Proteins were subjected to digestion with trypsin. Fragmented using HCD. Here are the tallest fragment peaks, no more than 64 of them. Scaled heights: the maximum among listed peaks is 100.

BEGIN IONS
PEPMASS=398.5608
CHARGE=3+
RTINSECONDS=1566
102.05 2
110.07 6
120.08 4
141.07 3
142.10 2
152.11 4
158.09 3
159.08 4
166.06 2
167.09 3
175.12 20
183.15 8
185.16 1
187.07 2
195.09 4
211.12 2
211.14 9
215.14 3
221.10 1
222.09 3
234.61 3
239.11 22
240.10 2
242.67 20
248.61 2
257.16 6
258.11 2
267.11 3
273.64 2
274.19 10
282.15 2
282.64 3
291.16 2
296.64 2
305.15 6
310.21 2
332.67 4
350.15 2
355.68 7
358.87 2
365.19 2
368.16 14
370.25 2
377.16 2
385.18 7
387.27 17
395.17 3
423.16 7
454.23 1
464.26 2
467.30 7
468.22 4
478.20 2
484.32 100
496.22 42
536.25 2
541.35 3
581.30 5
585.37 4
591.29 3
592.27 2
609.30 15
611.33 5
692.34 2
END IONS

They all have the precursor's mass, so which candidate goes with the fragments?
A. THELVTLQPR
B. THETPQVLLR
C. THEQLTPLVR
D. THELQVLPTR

Result: C, THEQLTPLVR.

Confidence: firm
Peak assignments: imm E at 102.05 | imm H at 110.07 | y1-17 at 158.09 | y1 at 175.12 | internal PL-28 at 183.15 | a2 at 211.12 | internal PL at 211.14 | internal LT at 215.14 | b2-18 at 221.10 | b2 at 239.11 | b4-17^2+ at 240.10 | y4^2+ at 242.67 | b4^2+ at 248.61 | y2-17 at 257.16 | internal EQ at 258.11 | internal HE at 267.11 | y2 at 274.19 | b5-17^2+ at 296.64 | b5^2+ at 305.15 | internal PLV at 310.21 | b3-18 at 350.15 | b6^2+ at 355.68 | b3 at 368.16 | y3-17 at 370.25 | internal HEQ-18 at 377.16 | y3 at 387.27 | internal HEQ at 395.17 | y4-17 at 467.30 | a4 at 468.22 | b4-18 at 478.20 | y4 at 484.32 | b4 at 496.22 | a5 at 581.30 | y5 at 585.37 | b5-18 at 591.29 | b5-17 at 592.27 | b5 at 609.30 | b6-18 at 692.34